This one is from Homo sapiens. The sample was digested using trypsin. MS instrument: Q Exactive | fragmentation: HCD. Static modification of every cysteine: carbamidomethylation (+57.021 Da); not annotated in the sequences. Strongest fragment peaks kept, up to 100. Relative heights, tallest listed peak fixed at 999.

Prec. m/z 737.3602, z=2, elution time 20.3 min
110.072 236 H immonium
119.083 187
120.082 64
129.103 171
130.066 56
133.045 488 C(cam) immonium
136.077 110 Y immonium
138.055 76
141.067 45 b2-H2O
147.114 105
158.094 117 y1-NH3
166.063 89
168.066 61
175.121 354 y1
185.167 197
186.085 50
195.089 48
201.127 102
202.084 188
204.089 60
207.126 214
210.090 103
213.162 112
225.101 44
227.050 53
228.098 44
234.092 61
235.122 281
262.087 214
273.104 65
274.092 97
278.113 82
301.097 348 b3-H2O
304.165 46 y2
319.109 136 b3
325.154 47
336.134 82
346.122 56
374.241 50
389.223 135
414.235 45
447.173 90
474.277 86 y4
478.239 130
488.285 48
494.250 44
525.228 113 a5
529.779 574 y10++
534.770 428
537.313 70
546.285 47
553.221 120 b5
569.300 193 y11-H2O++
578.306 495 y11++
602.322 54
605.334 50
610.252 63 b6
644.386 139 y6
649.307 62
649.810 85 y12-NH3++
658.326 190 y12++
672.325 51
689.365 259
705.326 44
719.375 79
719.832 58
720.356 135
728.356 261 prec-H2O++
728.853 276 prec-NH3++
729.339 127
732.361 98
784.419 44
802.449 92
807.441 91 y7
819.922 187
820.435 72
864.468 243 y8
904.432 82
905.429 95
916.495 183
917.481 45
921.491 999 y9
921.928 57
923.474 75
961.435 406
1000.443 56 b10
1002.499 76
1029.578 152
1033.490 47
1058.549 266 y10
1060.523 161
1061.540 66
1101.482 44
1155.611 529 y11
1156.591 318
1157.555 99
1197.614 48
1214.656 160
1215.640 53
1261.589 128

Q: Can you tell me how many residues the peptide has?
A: Residue count: 14.

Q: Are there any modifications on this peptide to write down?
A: No, none.

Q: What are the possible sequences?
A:
1. GTCPHGGYGLGLER, probability 0.99